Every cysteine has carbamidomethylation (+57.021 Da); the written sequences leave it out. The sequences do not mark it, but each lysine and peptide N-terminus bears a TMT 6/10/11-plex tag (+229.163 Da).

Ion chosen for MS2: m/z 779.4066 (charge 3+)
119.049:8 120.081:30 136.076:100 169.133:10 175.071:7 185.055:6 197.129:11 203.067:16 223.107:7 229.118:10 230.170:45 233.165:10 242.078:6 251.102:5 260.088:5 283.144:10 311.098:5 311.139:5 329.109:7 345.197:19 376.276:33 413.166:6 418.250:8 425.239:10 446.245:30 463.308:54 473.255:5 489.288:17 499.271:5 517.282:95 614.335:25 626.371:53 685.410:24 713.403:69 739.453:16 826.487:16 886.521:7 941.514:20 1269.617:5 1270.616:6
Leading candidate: DTAPVLDSDGSYFIYSK
Confidence: 0.99
Alternatives: none close
Chemical formula: C101[13C]8H164N20[15N]2O34; Measured neutral mass: 2335.198 Da; Stretches of unproven order: S8-Y12
Fragment matches:
119.049 8 ?
120.081 30 imm(F)
136.076 100 imm(Y)
169.133 10 int PV-CO
175.071 7 int DS-CO
185.055 6 int DS-H2O
197.129 11 int PV
203.067 16 int DS
223.107 7 int SY-CO
229.118 10 int LD
230.170 45 tag ion
233.165 10 ?
242.078 6 int SDG-H2O
251.102 5 int SY
260.088 5 int SDG
283.144 10 int YF-CO
311.098 5 ?
311.139 5 int YF
329.109 7 ?
345.197 19 b_1
376.276 33 y_1
413.166 6 ?
418.250 8 a_2
425.239 10 int PVLD
446.245 30 b_2
463.308 54 y_2
473.255 5 ?
489.288 17 a_3
499.271 5 b_3-H2O
517.282 95 b_3
614.335 25 b_4
626.371 53 y_3
685.410 24 a_5
713.403 69 b_5
739.453 16 y_4
826.487 16 b_6
886.521 7 y_5
941.514 20 b_7
1269.617 5 b_11-H2O
1270.616 6 b_11-H2O+i

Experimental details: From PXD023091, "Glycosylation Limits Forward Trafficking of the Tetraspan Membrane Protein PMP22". Source species: Homo sapiens. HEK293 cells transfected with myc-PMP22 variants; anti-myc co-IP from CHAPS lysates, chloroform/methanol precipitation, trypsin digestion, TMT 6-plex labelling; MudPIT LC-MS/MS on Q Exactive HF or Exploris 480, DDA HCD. Conditions of this sample: strain: HEK293; material: cell lysate; treatment: anti-myc co-immunoprecipitation (PMP22 bait); extract: anti-myc immunoprecipitate; method: TMT 6-plex, MudPIT LC-MS/MS. The digesting enzyme was trypsin. MS/MS fragmentation: HCD.